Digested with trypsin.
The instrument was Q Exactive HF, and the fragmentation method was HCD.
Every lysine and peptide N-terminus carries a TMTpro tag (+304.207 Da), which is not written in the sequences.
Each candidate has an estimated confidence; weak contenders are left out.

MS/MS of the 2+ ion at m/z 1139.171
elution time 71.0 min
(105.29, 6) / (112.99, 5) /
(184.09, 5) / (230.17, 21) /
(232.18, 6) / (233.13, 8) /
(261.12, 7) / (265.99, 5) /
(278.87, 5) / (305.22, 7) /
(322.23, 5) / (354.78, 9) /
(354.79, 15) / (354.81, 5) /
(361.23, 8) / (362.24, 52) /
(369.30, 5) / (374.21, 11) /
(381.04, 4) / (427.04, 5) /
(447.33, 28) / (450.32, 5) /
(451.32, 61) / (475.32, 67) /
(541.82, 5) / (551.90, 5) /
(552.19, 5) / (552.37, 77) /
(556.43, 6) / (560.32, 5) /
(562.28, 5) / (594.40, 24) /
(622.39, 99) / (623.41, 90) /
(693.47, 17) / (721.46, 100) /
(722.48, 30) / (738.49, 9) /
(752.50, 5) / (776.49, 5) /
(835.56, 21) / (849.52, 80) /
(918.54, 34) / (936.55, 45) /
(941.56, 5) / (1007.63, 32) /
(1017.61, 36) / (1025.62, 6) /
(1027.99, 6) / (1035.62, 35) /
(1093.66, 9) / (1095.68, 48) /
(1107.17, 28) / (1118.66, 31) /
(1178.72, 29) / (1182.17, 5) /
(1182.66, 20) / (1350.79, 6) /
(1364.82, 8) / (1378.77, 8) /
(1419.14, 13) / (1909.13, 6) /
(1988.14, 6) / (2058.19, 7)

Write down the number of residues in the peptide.
The peptide has 15 residues.

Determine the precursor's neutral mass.
Result 2276.327 Da; calc: (m/z − 1.00728) × 2.

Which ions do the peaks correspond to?
y1 at 451.32 | y2 at 552.37 | y3 at 623.41 | y4 at 722.48 | y5 at 835.56 | y7 at 1095.68 | b1 at 362.24 | b2 at 475.32 | b3 at 622.39 | b4 at 721.46 | b5 at 849.52 | b6 at 936.55 | b7 at 1035.62 | b8 at 1182.66 | y8-CH4SO at 1178.72 | y10-CH4SO at 1364.82 | b6-H2O at 918.54 | b7-H2O at 1017.61 | b8-CH4SO at 1118.66 | b10-CH4SO at 1378.77 | a2 at 447.33 | a3 at 594.40 | a4 at 693.47 | a7 at 1007.63 | prec-CH4SO²⁺ at 1107.17 | int(PY-CO) at 233.13 | int(PY) at 261.12 | int(PYL) at 374.21 | whole tag at 305.22

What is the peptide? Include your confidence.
{"GIFVQSVM(ox)PYLVATK": "99%"}

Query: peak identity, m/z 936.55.
m/z 936.55 is due to b6, that is, the first 6 residues (GIFVQS), charge 1+.

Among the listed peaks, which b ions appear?
b1, b2, b3, b4, b5, b6, b7 and b8.

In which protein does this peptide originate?
Very-long-chain 3-oxoacyl-CoA reductase (Hsd17b12, O70503), residues 224 to 238.